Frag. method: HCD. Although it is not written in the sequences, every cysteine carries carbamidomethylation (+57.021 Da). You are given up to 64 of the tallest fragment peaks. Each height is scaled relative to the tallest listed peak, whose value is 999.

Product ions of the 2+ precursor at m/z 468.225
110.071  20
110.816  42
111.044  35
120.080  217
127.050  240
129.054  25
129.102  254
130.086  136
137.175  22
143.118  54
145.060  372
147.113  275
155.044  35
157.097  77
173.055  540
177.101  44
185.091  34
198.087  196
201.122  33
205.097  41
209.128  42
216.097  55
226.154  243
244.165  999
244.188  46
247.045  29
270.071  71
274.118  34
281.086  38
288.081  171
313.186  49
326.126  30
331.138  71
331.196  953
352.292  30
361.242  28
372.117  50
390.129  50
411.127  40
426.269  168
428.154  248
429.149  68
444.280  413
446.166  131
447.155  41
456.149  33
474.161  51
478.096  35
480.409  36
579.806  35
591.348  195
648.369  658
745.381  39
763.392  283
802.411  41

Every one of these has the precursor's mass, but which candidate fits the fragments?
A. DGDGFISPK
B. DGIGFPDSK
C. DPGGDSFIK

Choose A, DGDGFISPK. Counting the matched b and y ions gives 9 for A, 3 for B and 1 for C.

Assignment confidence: confident, 99%
Assignments:
147.113 → y1
244.165 → y2
331.196 → y3
444.280 → y4
591.348 → y5
648.369 → y6
763.392 → y7
173.055 → b2
288.081 → b3
129.102 → y1-H2O
130.086 → y1-NH3
226.154 → y2-H2O
313.186 → y3-H2O
426.269 → y4-H2O
745.381 → y7-H2O
802.411 → y8-H2O
155.044 → b2-H2O
270.071 → b3-H2O
474.161 → b5-H2O
145.060 → a2
157.097 → int. SP-CO
177.101 → int. GF-CO
185.091 → int. SP
201.122 → int. IS
205.097 → int. GF
120.080 → F immonium